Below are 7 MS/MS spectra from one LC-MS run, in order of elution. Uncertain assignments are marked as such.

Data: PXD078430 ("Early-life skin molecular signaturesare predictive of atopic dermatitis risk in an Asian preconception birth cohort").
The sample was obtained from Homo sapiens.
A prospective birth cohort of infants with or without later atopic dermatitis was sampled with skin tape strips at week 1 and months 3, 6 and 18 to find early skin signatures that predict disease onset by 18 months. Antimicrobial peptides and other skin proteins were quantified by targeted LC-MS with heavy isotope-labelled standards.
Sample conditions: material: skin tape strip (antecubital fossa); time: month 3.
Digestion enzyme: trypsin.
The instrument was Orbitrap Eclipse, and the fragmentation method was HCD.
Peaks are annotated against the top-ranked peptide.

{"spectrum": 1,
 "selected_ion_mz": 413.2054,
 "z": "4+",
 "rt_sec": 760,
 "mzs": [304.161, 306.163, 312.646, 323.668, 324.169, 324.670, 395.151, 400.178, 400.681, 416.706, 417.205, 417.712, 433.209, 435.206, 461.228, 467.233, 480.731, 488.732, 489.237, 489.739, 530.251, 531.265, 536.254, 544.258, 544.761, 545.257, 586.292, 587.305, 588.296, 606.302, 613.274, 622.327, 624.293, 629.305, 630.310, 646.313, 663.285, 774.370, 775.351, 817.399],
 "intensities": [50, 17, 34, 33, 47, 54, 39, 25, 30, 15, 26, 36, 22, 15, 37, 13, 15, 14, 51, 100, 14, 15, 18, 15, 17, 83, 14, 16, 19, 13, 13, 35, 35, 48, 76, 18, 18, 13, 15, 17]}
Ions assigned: nothing assigned
Best candidate: none found

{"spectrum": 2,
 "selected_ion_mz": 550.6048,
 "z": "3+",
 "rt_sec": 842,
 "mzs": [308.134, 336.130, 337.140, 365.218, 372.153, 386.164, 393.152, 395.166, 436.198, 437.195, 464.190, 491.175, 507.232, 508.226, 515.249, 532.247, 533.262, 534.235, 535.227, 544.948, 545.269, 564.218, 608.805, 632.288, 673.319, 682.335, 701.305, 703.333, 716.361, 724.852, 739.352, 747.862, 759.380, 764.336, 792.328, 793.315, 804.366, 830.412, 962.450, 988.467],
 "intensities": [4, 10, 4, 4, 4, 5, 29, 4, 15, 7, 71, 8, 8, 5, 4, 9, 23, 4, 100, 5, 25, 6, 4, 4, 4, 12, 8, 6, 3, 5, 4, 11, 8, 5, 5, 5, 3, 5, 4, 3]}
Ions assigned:
| m/z | ion |
|---|---|
| 804.37 | b7 |
| 437.20 | b8-H2O^2+ |
Best candidate: KDEEKSSSKPSN[+0.9840]NAK, outside chance, 20%; KDEEKSSSKPSNN[+0.9840]AK, outside chance, 15%

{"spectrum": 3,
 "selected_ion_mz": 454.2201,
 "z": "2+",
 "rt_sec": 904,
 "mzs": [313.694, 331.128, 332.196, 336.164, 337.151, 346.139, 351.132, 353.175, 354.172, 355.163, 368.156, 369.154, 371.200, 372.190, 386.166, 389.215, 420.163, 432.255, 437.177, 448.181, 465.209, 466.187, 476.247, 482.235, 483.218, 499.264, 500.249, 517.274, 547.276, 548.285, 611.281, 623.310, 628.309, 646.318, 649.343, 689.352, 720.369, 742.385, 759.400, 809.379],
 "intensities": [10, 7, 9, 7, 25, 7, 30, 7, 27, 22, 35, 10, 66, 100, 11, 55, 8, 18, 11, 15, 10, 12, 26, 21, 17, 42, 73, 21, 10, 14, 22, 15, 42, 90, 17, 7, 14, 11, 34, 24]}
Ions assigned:
| m/z | ion |
|---|---|
| 332.20 | y2 +FR[+10.0083] |
| 547.28 | y4 +SQ |
| 448.18 | b4 |
Best candidate: SIC[+57.0215]SQFR[+10.0083], outside chance, 35%

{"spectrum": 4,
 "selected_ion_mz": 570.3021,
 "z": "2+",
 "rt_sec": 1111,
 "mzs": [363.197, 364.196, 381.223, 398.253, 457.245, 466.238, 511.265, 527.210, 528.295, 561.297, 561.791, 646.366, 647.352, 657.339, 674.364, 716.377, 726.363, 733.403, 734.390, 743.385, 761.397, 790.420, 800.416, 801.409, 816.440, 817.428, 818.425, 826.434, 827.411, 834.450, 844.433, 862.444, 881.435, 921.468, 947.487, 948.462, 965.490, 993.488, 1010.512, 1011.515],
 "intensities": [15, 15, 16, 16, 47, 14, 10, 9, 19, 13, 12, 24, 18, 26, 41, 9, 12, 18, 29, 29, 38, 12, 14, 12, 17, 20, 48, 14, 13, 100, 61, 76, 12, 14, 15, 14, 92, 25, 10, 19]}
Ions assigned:
| m/z | ion |
|---|---|
| 466.24 | y4 |
| 398.25 | b3 +QLR |
| 674.36 | b5 +FE |
| 761.40 | b6 +S |
| 862.44 | b7 +T |
| 993.49 | b8 +M |
| 381.22 | b3-NH3 |
| 528.30 | b4-NH3 |
| 657.34 | b5-NH3 |
| 743.39 | b6-H2O |
| 844.43 | b7-H2O |
| 646.37 | a5 |
| 733.40 | a6 |
| 834.45 | a7 |
| 965.49 | a8 |
| 561.30 | p-H2O^2+ |
| 561.79 | p-NH3^2+ |
Best candidate: QLRFESTMK, probable, 85%
PTMs: none

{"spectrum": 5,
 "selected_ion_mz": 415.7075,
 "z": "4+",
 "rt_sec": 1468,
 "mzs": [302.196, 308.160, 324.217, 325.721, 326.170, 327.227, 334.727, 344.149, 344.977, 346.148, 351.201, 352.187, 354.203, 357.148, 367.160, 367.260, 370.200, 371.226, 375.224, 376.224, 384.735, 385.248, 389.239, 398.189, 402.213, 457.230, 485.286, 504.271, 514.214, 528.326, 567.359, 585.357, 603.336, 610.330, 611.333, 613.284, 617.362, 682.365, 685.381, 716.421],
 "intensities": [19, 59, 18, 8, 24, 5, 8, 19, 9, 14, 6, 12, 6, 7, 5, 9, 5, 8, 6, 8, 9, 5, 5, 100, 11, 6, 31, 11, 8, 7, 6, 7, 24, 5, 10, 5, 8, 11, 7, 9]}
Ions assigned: nothing assigned
Best candidate: no confident match

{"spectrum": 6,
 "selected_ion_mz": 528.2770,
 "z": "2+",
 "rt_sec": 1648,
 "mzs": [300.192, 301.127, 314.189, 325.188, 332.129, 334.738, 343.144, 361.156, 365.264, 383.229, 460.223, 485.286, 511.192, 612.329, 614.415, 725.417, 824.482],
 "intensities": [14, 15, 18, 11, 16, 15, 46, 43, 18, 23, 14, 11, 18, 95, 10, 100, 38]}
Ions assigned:
| m/z | ion |
|---|---|
| 365.26 | y3 +LPK[+8.0142] |
| 612.33 | y5 +SC[+57.0215] |
| 725.42 | y6 +L |
| 824.48 | y7 +V |
| 300.19 | internal VLS |
| 343.14 | internal LSC[+57.0215]-H2O |
| 361.16 | internal LSC[+57.0215] |
| 460.22 | internal VLSC[+57.0215] |
Best candidate: C[+57.0215]AVLSC[+57.0215]LPK[+8.0142], secure, 99%
PTMs: carbamidomethylation on C1, carbamidomethylation on C6 and a heavy SILAC label on K9

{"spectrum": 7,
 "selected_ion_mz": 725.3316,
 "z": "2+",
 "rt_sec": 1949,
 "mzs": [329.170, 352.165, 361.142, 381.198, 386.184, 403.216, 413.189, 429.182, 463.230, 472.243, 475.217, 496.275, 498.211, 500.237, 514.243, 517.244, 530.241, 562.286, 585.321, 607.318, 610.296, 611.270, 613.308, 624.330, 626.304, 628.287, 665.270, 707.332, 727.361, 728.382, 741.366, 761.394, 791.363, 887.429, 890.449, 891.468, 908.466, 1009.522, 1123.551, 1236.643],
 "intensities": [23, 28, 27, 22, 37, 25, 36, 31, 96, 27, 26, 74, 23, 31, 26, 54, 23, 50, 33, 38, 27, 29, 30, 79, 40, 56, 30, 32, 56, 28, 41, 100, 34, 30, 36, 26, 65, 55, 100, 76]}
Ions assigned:
| m/z | ion |
|---|---|
| 517.24 | b5 |
Best candidate: SRSGERWGADGDR with an M+1 precursor, uncertain, 55%